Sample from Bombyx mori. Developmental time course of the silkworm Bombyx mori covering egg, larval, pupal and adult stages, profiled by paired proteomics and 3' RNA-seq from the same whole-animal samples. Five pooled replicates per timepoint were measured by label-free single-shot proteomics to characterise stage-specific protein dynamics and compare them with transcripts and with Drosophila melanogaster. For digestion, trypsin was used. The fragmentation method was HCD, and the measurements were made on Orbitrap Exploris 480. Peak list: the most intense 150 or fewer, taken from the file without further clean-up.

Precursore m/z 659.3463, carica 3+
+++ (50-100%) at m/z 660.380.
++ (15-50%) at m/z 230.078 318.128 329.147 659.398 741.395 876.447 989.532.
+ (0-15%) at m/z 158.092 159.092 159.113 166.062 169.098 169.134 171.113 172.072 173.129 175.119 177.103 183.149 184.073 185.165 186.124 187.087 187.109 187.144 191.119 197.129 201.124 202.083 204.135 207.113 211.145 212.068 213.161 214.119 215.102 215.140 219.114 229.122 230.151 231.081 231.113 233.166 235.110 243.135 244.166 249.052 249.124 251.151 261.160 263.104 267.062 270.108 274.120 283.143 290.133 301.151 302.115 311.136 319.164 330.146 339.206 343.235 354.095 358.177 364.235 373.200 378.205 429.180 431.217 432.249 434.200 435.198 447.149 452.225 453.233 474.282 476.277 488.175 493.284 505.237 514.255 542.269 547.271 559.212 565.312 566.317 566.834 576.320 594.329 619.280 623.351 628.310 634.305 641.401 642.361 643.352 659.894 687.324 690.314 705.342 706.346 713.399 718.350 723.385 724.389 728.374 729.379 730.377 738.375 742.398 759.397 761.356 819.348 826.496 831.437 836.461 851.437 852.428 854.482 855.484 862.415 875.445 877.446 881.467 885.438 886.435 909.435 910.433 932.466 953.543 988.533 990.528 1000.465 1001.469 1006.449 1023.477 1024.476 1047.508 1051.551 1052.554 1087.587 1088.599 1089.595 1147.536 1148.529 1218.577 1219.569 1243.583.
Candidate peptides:
1. IHLETFIVNGFASDIN[+0.9840]GK: confident
Modified residues: deamidation on N16
Chemical formula: C90H138N22O28
Calculated monoisotopic mass: 1975.0051 Da
Share of listed intensity explained: 18%
Bonds covered: 14 of 17
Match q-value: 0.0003
From protein: Ommochrome-binding protein-like (A0A8R2QZG2)
Position in protein: 210-227
Order taken from the database: I1-H2, G10-F11, G17-K18
Fragment matches: 186.124 [y2-H2O], 187.109 [y2-NH3], 204.135 [y2], 251.151 [b2], 301.151 [y3-H2O], 319.164 [y3], 364.235 [b3], 432.249 [y4], 493.284 [b4], 547.271 [y5], 576.320 [b5-H2O], 594.329 [b5], 634.305 [y6], 687.324 [y7-H2O], 705.342 [y7], 706.346 [y7 iso1], 713.399 [a6], 723.385 [b6-H2O], 724.389 [b6-H2O iso1], 741.395 [b6], 742.398 [b6 iso1], 836.461 [b7-H2O], 854.482 [b7], 855.484 [b7 iso1], 909.435 [y9], 910.433 [y9 iso1], 953.543 [b8], 1006.449 [y10-NH3], 1023.477 [y10], 1024.476 [y10 iso1]